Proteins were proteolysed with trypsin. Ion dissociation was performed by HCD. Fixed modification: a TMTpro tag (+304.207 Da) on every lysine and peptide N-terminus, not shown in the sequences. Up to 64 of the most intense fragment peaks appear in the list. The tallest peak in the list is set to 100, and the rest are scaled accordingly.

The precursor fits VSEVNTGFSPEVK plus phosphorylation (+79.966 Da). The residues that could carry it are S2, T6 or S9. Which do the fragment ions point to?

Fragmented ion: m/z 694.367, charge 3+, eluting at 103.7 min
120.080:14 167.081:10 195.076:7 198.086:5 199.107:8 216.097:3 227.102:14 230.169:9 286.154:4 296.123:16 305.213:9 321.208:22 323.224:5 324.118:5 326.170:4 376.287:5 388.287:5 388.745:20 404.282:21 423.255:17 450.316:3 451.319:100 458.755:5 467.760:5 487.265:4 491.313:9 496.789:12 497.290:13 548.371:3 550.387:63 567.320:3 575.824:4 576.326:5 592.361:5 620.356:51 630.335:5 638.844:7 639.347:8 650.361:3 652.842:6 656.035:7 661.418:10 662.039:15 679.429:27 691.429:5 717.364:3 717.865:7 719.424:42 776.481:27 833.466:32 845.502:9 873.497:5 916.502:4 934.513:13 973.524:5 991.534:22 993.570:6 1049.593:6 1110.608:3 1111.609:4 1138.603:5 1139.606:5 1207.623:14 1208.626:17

The modification resides on S9; written in full, VSEVNTGFS(ph)PEVK. S9 accounts for b(6) at 934.513, b(7) at 991.534 and b(8) at 1138.603, which T6 cannot do. A fit to b(3) at 620.356, b(4) at 719.424 and b(5) at 833.466 is obtained with S9 and not with S2.

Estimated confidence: confident, 99%
Identified fragments:
immonium F	120.080
int(NT-H2O)	198.086
int(PE-CO)	199.107
int(NT)	216.097
int(PE)	227.102
tag ion	305.213
int(PEV)	326.170
a(1)	376.287
y(4)²⁺	388.745
b(1)	404.282
y(5)-H3PO4²⁺	423.255
y(1)	451.319
b(2)	491.313
y(6)-H3PO4²⁺	496.789
y(6)-H3PO4²⁺ iso1	497.290
y(2)	550.387
y(8)-H3PO4²⁺	575.824
a(3)	592.361
b(3)	620.356
y(3)-H2O	661.418
y(3)	679.429
a(4)	691.429
b(4)	719.424
y(4)	776.481
b(5)	833.466
y(5)-H3PO4	845.502
b(6)-H2O	916.502
b(6)	934.513
b(7)-H2O	973.524
b(7)	991.534
y(7)-H3PO4	1049.593
a(8)	1110.608
a(8) iso1	1111.609
b(8)	1138.603
b(8) iso1	1139.606
b(9)-H3PO4	1207.623
b(9)-H3PO4 iso1	1208.626